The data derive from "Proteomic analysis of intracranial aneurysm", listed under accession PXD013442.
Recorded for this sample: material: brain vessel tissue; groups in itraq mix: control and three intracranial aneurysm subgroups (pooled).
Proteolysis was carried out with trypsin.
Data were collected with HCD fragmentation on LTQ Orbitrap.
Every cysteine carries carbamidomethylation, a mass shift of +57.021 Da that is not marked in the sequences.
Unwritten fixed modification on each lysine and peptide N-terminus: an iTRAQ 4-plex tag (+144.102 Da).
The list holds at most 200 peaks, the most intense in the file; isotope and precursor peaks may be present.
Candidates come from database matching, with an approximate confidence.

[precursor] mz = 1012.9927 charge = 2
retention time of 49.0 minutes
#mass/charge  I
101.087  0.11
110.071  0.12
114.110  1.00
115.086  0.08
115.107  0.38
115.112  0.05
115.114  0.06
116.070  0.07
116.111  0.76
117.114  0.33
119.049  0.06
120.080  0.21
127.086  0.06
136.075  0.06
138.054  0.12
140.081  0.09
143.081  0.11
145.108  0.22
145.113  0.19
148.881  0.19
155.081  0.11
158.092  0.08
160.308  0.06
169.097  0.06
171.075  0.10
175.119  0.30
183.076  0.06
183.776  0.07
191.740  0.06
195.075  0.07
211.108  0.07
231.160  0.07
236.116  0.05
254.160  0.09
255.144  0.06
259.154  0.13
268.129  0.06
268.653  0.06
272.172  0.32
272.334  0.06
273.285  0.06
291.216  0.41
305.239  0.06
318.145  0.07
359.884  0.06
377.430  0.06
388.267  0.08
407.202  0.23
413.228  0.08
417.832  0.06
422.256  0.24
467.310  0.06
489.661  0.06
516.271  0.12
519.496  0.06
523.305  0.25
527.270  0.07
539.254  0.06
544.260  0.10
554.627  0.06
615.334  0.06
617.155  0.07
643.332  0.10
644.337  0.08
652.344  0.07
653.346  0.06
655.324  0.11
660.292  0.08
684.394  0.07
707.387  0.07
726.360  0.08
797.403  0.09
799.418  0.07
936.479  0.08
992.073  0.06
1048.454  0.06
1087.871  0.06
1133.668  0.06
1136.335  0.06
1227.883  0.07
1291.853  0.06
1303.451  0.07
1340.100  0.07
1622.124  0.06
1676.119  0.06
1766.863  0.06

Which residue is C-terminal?
That is lysine (K).

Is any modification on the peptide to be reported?
Nope.

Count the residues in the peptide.
Residues: 15.

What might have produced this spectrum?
{"NPGNQAAYEHFETMK": "99%"}

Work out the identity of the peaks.
y1	291.216
y2	422.256
y3	523.305
y4	652.344
y5	799.418
y6	936.479
b1	259.154
b3	413.228
b4	527.270
b5	655.324
b6	726.360
b7	797.403
a1	231.160
imm(H)	110.071
imm(F)	120.080
imm(Y)	136.075
whole tag	145.108
reporter	114.110
reporter	115.107
reporter	115.112
reporter	115.114
reporter	116.111
reporter	117.114

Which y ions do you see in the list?
y1, y2, y3, y4, y5 and y6.